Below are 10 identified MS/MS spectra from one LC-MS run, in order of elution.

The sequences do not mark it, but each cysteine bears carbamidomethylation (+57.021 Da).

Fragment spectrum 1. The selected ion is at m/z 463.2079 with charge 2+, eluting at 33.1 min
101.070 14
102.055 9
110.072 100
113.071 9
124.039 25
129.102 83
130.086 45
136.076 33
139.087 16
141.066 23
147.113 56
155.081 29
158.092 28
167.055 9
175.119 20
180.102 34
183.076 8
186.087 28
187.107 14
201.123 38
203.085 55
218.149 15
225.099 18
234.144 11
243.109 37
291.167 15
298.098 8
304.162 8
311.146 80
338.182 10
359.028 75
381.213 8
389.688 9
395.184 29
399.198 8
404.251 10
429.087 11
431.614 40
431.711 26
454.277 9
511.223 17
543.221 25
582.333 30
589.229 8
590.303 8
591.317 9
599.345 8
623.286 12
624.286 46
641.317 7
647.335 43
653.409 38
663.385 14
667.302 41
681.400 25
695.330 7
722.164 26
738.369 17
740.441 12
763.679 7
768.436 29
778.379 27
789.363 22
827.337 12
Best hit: M[+15.9949]MGGELGSK [very likely]
Formula: C36H64N10O14S2
Error: -3.5 ppm
Share of listed intensity explained: 20%
Labelled peaks: E immonium (102.055); y1-H2O+ (129.102); y1-NH3+ (130.086); y1+ (147.113); y2+ (234.144); y3+ (291.167); y8++ (389.688); y4+ (404.251); y6+ (590.303); y7+ (647.335); y8+ (778.379)

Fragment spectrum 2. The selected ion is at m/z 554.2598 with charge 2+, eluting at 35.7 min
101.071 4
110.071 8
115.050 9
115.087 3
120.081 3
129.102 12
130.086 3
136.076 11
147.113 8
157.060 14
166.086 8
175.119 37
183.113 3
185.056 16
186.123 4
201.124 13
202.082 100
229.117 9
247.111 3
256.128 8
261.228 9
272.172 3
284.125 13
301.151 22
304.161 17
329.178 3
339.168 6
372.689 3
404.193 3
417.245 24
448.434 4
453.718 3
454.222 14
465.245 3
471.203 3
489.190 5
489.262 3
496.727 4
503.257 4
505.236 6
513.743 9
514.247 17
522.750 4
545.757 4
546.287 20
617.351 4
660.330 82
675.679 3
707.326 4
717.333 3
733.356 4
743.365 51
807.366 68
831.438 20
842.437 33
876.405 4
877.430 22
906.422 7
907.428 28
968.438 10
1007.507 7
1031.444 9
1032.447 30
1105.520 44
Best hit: SNVM[+15.9949]NELER [near certain]
Formula: C43H74N14O18S
Error: +2.2 ppm
Share of listed intensity explained: 53%
Labelled peaks: y1+ (175.119); b2-NH3+ (185.056); b2+ (202.082); VM[+15.9949] internal (247.111); b3-NH3+ (284.125); b3+ (301.151); y2+ (304.161); y3+ (417.245); y7++ (453.718); y4+ (546.287); y5+ (660.330); y6-CH4SO+ (743.365); y6+ (807.366); y7-CH4SO+ (842.437)

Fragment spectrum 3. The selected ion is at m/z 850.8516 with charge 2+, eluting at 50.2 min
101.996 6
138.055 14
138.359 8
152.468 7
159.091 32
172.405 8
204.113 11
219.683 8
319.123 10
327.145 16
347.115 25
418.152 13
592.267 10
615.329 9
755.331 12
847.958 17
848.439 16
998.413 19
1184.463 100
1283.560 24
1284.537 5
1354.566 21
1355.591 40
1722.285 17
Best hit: WCAVGEENYGEGSSR [very likely]
Formula: C70H101N21O27S
Error: -0.6 ppm
Share of listed intensity explained: 59%
Labelled peaks: W immonium (159.091); a2+ (319.123); b2+ (347.115); b3+ (418.152); y6+ (592.267); y7+ (755.331); y9+ (998.413); y11+ (1184.463); y12+ (1283.560); y13+ (1354.566)

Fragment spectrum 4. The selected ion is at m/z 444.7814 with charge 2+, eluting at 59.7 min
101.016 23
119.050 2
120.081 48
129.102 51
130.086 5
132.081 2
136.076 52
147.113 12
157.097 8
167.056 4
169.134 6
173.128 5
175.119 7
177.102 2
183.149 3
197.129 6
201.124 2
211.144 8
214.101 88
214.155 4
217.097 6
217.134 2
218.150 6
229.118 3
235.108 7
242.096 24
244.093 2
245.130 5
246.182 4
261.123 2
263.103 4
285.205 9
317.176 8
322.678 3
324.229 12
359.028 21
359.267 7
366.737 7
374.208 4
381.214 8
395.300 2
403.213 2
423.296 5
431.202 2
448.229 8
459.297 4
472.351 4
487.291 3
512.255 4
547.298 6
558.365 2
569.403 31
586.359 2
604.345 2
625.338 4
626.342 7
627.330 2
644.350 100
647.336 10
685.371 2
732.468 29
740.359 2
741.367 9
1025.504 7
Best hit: GVYPLLVK [near certain]
Formula: C44H73N9O10
Error: +0.2 ppm
Share of listed intensity explained: 33%
Labelled peaks: a2+ (129.102); y1-NH3+ (130.086); Y immonium (136.076); y1+ (147.113); b2+ (157.097); y2+ (246.182); y5++ (285.205); PLL internal (324.229); y3+ (359.267); y6++ (366.737); YPL internal (374.208); PLLV internal (423.296); y4+ (472.351); YPLL internal (487.291); y5+ (569.403); y6+ (732.468)

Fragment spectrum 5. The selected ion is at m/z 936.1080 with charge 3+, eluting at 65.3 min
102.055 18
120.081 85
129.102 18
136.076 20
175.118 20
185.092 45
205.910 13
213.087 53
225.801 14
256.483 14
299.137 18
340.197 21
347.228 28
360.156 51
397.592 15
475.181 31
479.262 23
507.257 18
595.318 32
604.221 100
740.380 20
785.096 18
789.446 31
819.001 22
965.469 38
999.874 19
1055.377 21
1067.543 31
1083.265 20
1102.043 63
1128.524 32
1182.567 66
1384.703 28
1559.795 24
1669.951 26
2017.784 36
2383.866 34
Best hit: DPFDEPNKPGTPEVTDYDNQSISLK [very likely]
Formula: C122H184N30O46
Error: +1.4 ppm
Share of listed intensity explained: 59%
Labelled peaks: E immonium (102.055); F immonium (120.081); y1-H2O+ (129.102); Y immonium (136.076); a2+ (185.092); b2+ (213.087); PNK internal (340.197); y3+ (347.228); b3+ (360.156); b4+ (475.181); PNKPGT internal (595.318); b5+ (604.221); y7+ (789.446); y9+ (1067.543); y20++ (1102.043); y10+ (1182.567)

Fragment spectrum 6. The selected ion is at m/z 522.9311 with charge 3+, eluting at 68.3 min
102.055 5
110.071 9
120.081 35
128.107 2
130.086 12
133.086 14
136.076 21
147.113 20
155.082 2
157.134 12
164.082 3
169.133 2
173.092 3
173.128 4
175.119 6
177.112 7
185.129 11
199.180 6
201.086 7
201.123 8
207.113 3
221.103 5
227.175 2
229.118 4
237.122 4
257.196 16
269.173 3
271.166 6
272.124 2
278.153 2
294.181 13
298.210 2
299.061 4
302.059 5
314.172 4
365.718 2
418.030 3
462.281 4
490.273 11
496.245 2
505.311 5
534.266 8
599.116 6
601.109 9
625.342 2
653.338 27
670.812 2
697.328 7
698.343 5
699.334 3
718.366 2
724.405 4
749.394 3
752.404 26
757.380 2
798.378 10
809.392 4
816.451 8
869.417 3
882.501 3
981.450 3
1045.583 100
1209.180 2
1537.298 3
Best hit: LALAEAEATYNAAMK [near certain]
Formula: C68H111N17O23S
Error: -2.9 ppm
Share of listed intensity explained: 23%
Labelled peaks: E immonium (102.055); y1-NH3+ (130.086); Y immonium (136.076); y1+ (147.113); a2+ (157.134); b2+ (185.129); AEA internal (272.124); y2+ (278.153); b3+ (298.210); LAE internal (314.172); y5+ (534.266); y6+ (697.328); y7+ (798.378); y8+ (869.417); y9-NH3+ (981.450)

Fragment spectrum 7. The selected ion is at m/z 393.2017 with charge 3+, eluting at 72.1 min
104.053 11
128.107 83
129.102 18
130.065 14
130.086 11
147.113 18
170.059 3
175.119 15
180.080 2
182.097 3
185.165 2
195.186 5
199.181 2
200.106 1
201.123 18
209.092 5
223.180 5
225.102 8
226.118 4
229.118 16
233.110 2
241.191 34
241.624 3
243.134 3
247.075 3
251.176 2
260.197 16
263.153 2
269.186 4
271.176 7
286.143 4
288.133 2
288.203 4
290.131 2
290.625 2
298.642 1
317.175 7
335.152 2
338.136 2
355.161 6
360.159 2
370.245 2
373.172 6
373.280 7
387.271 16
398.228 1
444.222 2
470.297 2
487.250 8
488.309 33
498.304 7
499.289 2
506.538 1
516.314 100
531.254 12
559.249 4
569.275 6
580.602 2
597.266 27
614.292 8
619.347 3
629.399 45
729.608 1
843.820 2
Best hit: DKEWMDLLK [near certain]
Formula: C53H84N12O16S
Error: -1.4 ppm
Share of listed intensity explained: 23%
Labelled peaks: M immonium (104.053); y1-H2O+ (129.102); y1-NH3+ (130.086); y1+ (147.113); b2-H2O+ (226.118); y2+ (260.197); b3-H2O+ (355.161); b3+ (373.172); y3+ (373.280); y4-H2O+ (470.297); y4+ (488.309); a4+ (531.254); b4+ (559.249); y5+ (619.347)

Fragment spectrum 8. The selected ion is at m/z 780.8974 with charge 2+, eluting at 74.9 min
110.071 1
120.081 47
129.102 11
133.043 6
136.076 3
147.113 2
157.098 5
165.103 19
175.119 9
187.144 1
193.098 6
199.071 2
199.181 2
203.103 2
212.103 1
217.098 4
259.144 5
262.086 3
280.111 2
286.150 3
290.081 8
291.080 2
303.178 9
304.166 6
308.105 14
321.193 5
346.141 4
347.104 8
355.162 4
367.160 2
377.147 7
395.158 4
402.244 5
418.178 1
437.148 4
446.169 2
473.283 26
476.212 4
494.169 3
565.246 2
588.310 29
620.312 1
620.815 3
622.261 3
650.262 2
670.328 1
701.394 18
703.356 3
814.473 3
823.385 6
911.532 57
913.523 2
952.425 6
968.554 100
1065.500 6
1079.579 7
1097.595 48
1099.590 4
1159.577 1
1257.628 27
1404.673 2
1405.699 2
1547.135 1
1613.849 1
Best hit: GVFCEGPLLDAVQR [near certain]
Formula: C68H109N19O21S
Error: +2.3 ppm
Share of listed intensity explained: 78%
Labelled peaks: F immonium (120.081); a2+ (129.102); C(cam) immonium (133.043); b2+ (157.098); y1+ (175.119); CE-CO internal (262.086); FC-CO internal (280.111); CE internal (290.081); y2+ (303.178); b3+ (304.166); FC internal (308.105); CEG internal (347.104); y3+ (402.244); FCE internal (437.148); y4+ (473.283); FCEG internal (494.169); y5+ (588.310); y11-H2O++ (620.312); a6+ (622.261); b6+ (650.262); y6+ (701.394); y7+ (814.473); y8+ (911.532); y9+ (968.554); y10-H2O+ (1079.579); y10+ (1097.595); y11+ (1257.628)

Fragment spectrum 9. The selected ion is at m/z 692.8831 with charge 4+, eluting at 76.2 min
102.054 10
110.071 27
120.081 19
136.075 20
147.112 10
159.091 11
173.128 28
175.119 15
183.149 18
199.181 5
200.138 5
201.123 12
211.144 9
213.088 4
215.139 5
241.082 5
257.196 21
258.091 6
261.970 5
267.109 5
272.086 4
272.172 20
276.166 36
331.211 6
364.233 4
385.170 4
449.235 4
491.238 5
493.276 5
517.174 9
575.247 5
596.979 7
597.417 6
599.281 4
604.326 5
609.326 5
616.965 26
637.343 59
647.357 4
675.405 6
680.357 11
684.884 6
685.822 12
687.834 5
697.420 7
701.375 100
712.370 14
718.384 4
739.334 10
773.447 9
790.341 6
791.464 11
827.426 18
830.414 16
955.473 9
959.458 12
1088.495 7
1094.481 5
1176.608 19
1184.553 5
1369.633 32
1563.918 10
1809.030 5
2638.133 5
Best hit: LKKPIYLETPPLSTVEEEPLCGVR [very likely]
Formula: C125H206N30O38S
Error: +7.3 ppm
Share of listed intensity explained: 28%
Labelled peaks: E immonium (102.054); Y immonium (136.075); y1+ (175.119); y3+ (331.211); y4+ (491.238); y5+ (604.326); b12++ (697.420); y6+ (701.375); b14++ (791.464); y7+ (830.414); y8+ (959.458); y9+ (1088.495); b14-H2O+ (1563.918)

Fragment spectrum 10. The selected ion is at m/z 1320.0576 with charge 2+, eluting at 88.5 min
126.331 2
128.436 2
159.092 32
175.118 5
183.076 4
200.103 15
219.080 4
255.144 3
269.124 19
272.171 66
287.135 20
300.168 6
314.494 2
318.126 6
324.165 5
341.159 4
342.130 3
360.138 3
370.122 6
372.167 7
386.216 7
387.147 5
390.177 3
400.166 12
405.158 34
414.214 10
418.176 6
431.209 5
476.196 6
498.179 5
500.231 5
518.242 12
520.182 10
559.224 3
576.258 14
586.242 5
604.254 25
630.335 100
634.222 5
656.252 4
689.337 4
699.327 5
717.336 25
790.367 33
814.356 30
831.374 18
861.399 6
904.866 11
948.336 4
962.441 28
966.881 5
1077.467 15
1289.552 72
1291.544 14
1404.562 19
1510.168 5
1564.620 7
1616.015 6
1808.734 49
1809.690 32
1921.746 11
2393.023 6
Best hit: AQSMWLNPFCDPDDTACPFNPR [near certain]
Formula: C114H163N31O36S3
Error: -1.2 ppm
Share of listed intensity explained: 84%
Labelled peaks: W immonium (159.092); y1+ (175.118); b2-NH3+ (183.076); b2+ (200.103); SM internal (219.080); y2-NH3+ (255.144); b3-H2O+ (269.124); y2+ (272.171); b3+ (287.135); WL internal (300.168); MW internal (318.126); y3+ (386.216); SMW-H2O internal (387.147); a4+ (390.177); b4-H2O+ (400.166); SMW internal (405.158); WLN internal (414.214); b4+ (418.176); MWL internal (431.209); ACPF internal (476.196); SMWL internal (518.242); PFCD internal (520.182); a5+ (576.258); b5-H2O+ (586.242); b5+ (604.254); y5+ (630.335); b6-H2O+ (699.327); b6+ (717.336); y6+ (790.367); b7-NH3+ (814.356); b7+ (831.374); y7+ (861.399); y15++ (904.866); y8+ (962.441); y9+ (1077.467); y11+ (1289.552); y12+ (1404.562); y13+ (1564.620); y15+ (1808.734)

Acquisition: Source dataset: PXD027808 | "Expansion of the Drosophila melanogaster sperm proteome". Species of origin: Drosophila melanogaster. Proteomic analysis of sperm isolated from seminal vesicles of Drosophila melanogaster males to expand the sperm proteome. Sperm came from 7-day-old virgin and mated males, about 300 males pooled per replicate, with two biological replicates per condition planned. Sample details: strain: w1118; material: sperm from seminal vesicles; time: 7 days old; medium: cornmeal medium. Proteins were proteolysed with trypsin. Mass spectrometer: Q Exactive.